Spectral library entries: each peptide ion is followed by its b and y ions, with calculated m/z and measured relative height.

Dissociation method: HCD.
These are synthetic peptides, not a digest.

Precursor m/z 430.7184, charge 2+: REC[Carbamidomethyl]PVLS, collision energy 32
106.050  15 y1; 219.134  13 y2; 272.121  2 b4^2+; 286.151  5 b2; 446.182  100 b3
543.234  5 b4; 642.303  58 b5; 755.387  8 b6

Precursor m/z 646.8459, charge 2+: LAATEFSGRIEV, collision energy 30
118.086  5 y1; 185.128  89 b2; 247.129  2 y2; 256.166  27 b3; 357.213  11 b4
467.243  5 b9^2+; 486.256  6 b5; 519.267  4 y9^2+; 573.336  25 y5; 588.306  2 b11^2+
660.367  58 y6; 807.436  100 y7; 933.479  8 b9; 936.479  57 y8; 1037.526  52 y9
1046.563  6 b10; 1108.563  57 y10; 1179.600  14 y11

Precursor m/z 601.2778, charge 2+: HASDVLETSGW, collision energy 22
205.097  100 y1; 262.119  93 y2; 349.151  39 y3; 376.682  6 b7^2+; 427.206  13 b8^2+
450.198  42 y4; 510.231  15 b5; 579.241  19 y5; 623.315  42 b6; 692.325  8 y6
752.357  78 b7; 853.405  56 b8; 940.437  63 b9; 997.458  96 b10

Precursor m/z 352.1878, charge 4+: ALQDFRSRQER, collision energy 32
175.119  54 y1; 185.128  6 b2; 277.823  5 y6^3+; 304.162  6 y2; 326.846  100 y7^3+
338.180  26 y5^2+; 365.188  11 y8^3+; 407.874  56 y9^3+; 432.220  17 y3; 445.569  50 y10^3+
489.765  7 y7^2+; 547.279  8 y8^2+; 611.308  5 y9^2+

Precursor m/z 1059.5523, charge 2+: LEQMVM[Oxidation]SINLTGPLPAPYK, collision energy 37
147.113  18 y1; 243.134  28 b2; 310.176  24 y2; 371.193  76 b3; 407.229  100 y3
478.266  18 y4; 502.233  20 b4; 575.319  82 y5; 785.456  17 y7; 842.477  40 y8
943.525  29 y9; 1056.609  15 y10; 1170.652  24 y11; 1283.736  12 y12; 1370.768  18 y13

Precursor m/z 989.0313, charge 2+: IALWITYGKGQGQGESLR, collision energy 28
175.119  14 y1; 185.128  17 b2; 298.213  35 b3; 375.235  12 y3; 484.292  45 b4
558.791  5 y11^2+; 561.299  11 y5; 597.376  13 b5; 640.323  8 y12^2+; 690.847  25 y13^2+
698.424  9 b6; 746.379  18 y7; 747.389  27 y14^2+; 840.429  42 y15^2+; 874.438  11 y8
896.971  22 y16^2+; 918.508  5 b8; 931.459  74 y9; 932.489  29 y17^2+; 1059.554  18 y10
1116.576  87 y11; 1279.639  49 y12; 1380.687  100 y13; 1493.771  40 y14; 1679.850  10 y15

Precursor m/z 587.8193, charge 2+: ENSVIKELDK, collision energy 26
147.113  46 y1; 244.093  31 b2; 262.140  33 y2; 331.125  21 b3; 375.224  26 y3
422.761  5 y7^2+; 430.193  18 b4; 466.277  37 y8^2+; 504.266  32 y4; 523.298  59 y9^2+
543.277  8 b5; 632.361  65 y5; 745.445  100 y6; 800.415  14 b7; 844.514  34 y7
913.499  12 b8; 931.546  64 y8; 1028.526  32 b9; 1045.589  2 y9

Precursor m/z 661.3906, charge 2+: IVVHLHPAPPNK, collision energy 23
147.113  5 y1; 213.160  16 b2; 261.156  4 y2; 312.228  5 b3; 350.219  2 b6^2+
358.208  8 y3; 434.264  2 b8^2+; 437.251  5 y8^2+; 449.287  16 b4; 455.261  100 y4
482.790  2 b9^2+; 505.780  36 y9^2+; 526.298  4 y5; 555.314  54 y10^2+; 562.371  33 b5
588.338  9 b11^2+; 604.849  6 y11^2+; 623.351  45 y6; 699.430  39 b6; 760.410  28 y7
796.483  2 b7; 867.520  70 b8; 873.494  17 y8; 964.573  3 b9; 1010.553  14 y9
1109.621  8 y10; 1175.668  5 b11

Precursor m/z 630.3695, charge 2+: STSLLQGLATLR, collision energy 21
175.119  12 y1; 189.087  12 b2; 276.119  9 b3; 288.203  9 y2; 379.730  3 y7^2+
389.203  29 b4; 389.251  25 y3; 436.272  6 y8^2+; 460.288  40 y4; 492.814  6 y9^2+
502.287  43 b5; 536.330  29 y10^2+; 573.372  13 y5; 687.367  6 b7; 758.452  100 y7
800.451  13 b8; 871.536  59 y8; 984.620  10 y9; 1071.652  18 y10

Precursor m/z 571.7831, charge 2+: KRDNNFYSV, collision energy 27
118.086  11 y1; 205.118  91 y2; 285.203  3 b2; 368.182  21 y3; 388.196  30 b6^2+
400.230  9 b3; 469.728  94 b7^2+; 513.244  81 b8^2+; 514.273  4 b4; 515.250  3 y4
628.316  20 b5; 743.336  1 y6; 775.385  70 b6; 938.448  100 b7; 1014.464  4 y8
1025.480  10 b8

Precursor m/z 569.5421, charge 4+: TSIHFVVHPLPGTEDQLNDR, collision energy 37
175.119  45 y1; 189.087  5 b2; 259.140  4 y4^2+; 290.146  16 y2; 404.189  100 y3
439.230  19 b4; 461.251  37 b8^2+; 509.777  13 b9^2+; 517.273  83 y4; 566.319  33 b10^2+
586.298  16 b5; 629.307  10 y11^2+; 643.356  15 b12^2+; 645.331  21 y5; 685.367  35 b6
693.880  5 b13^2+; 758.401  6 b14^2+; 760.358  23 y6; 784.435  29 b7; 815.915  5 b15^2+
889.401  2 y7; 921.494  25 b8; 1018.547  3 b9; 1131.631  18 b10

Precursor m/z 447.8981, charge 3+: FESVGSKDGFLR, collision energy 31
175.119  14 y1; 277.118  27 b2; 288.203  5 y2; 364.150  6 b3; 368.211  10 y6^2+
411.727  9 y7^2+; 435.271  3 y3; 440.238  67 y8^2+; 489.772  30 y9^2+; 492.293  37 y4
533.288  100 y10^2+; 597.809  33 y11^2+; 607.320  49 y5; 735.415  17 y6; 822.447  12 y7
879.468  69 y8; 978.537  4 y9